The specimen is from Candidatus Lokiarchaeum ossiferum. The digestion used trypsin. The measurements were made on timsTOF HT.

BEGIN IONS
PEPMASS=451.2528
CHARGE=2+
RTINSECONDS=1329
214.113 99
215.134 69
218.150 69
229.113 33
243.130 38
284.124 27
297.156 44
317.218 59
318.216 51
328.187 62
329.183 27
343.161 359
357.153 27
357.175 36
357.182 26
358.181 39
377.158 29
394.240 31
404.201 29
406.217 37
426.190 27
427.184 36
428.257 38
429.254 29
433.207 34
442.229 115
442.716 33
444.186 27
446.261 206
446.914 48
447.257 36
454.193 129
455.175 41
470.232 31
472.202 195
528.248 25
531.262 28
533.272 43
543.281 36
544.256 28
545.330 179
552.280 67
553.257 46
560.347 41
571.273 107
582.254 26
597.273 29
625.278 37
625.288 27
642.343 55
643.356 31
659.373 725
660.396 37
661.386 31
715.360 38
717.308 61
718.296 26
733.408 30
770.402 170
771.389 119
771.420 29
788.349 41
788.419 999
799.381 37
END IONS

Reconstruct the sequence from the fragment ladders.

The neutral mass of the precursor (m/z 451.2528, 2+) is 900.491 Da.

The y ions, taken from the C-terminus, build up from water plus a proton (19.018):
y2 218.150: +199.132 = a gap, perhaps A + K
y3 317.218: +99.068 = V
y4 446.261: +129.043 = E
y5 545.330: +99.069 = V
y6 659.373: +114.043 = N
y7 788.419: +129.046 = E
Remaining mass between the last y ion and MH+: 113.08 = L/I

b ions in order from the N-terminus, measured from a proton (1.007):
b2 243.130: +242.123 = a gap, perhaps E + L/I, or K + N
b3 357.175: +114.045 = N

Reading, N- to C-terminus: LENVEV[gap 199.132] (unresolved stretches are given as masses). Each L may be isoleucine.

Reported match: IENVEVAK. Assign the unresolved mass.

199.132 = AK (calculated 199.132)
The peptide's calculated mass is 900.492 Da.

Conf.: 99%
Fragment annotation:
y2	218.15
b2	243.13
y3	317.22
int VEV	328.19
a3	329.18
int ENV	343.16
b3	357.18
int NVEV	442.23
y4	446.26
int ENVE	472.20
y5	545.33
y6-NH3	642.34
y6	659.37
y7-H2O	770.40
y7-NH3	771.39
y7	788.42